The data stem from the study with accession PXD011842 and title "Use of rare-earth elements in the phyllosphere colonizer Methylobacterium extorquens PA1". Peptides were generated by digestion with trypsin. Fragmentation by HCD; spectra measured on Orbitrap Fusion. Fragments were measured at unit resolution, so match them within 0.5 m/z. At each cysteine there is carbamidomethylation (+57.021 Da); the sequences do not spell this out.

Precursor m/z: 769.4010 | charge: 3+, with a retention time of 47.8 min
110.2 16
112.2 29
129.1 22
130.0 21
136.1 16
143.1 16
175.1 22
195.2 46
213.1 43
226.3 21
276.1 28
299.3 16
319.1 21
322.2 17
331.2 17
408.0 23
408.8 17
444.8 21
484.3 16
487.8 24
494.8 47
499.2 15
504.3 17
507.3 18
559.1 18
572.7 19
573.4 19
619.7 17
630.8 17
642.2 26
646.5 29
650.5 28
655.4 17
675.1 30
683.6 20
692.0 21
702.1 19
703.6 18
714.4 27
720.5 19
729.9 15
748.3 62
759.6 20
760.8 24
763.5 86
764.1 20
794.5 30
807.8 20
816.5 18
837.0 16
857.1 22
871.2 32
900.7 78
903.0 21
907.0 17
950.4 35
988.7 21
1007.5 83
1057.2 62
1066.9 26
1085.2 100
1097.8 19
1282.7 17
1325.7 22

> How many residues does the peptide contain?
Residue count: 22.

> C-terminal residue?
Arginine (R).

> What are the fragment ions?
175.1  y1 +R
331.2  y2 +R
816.5  y7
408.8  y7++
494.8  y9++ +GD
650.5  y12++ +PVD
857.1  y16++
900.7  y17++ +S
950.4  y18++ +V
1085.2  y21++ +GVN
195.2  b2 +HG
408.0  b4 +VN
507.3  b5 +V
794.5  b8 +SVT
504.3  b10++ +NV
1066.9  b21++
276.1  b3-H2O
807.8  y15++ or b17-H2O++
988.7  b20++ or y9
1007.5  b10 or y19++
763.5  p-H2O+++

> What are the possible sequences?
#1 HGVNVSVTNVPVDGDAAETLRR (near certain)

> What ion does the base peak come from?
Ion: y21++. m/z: 1085.2. Corresponds to the last 21 residues (GVNVSVTNVPVDGDAAETLRR), charge 2+.